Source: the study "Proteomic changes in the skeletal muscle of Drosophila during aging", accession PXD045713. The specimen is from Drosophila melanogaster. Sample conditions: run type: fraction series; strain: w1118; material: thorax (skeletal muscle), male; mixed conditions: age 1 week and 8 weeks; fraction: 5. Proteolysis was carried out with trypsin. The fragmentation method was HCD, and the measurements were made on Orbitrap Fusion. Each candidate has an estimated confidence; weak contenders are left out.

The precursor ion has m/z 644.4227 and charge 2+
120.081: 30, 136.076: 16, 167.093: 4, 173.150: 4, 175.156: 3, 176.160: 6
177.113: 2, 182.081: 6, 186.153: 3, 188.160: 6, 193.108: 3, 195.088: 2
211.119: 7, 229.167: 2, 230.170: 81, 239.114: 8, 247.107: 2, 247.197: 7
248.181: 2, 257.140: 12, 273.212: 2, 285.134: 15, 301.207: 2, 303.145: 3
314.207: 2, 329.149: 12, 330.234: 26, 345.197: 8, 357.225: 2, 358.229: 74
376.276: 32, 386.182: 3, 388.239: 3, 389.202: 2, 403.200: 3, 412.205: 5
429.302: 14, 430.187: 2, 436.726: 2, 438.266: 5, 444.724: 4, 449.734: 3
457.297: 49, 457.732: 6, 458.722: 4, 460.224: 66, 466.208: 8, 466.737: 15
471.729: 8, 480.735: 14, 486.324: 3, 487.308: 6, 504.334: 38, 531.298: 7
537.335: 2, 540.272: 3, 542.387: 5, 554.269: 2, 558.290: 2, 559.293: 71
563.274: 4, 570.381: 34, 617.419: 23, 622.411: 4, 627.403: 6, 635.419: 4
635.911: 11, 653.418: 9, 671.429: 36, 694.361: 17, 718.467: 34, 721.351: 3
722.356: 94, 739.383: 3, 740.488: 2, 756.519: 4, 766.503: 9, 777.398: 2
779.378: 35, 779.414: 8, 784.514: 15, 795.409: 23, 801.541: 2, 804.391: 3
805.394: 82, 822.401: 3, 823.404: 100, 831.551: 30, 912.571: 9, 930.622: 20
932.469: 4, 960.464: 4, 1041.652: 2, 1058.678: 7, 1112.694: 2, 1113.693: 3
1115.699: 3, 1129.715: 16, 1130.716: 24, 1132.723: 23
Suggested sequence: [+229.1629]-QVLTIQK[+229.1629] (99%)
Monoisotopic mass: 1286.8328 Da
Matched intensity: 39%
Order taken from the database: none
Fragment matches:
376.276  y1
504.334  y2
617.419  y3
718.467  y4
831.551  y5
930.622  y6
358.229  b1
457.297  b2
570.381  b3
671.429  b4
784.514  b5
912.571  b6
486.324  y2-H2O
487.308  y2-NH3
653.418  b4-H2O
766.503  b5-H2O
330.234  a1
429.302  a2
542.387  a3
756.519  a5
635.419  precursor-H2O 2+
635.911  precursor-NH3 2+
314.207  VLT internal
230.170  whole tag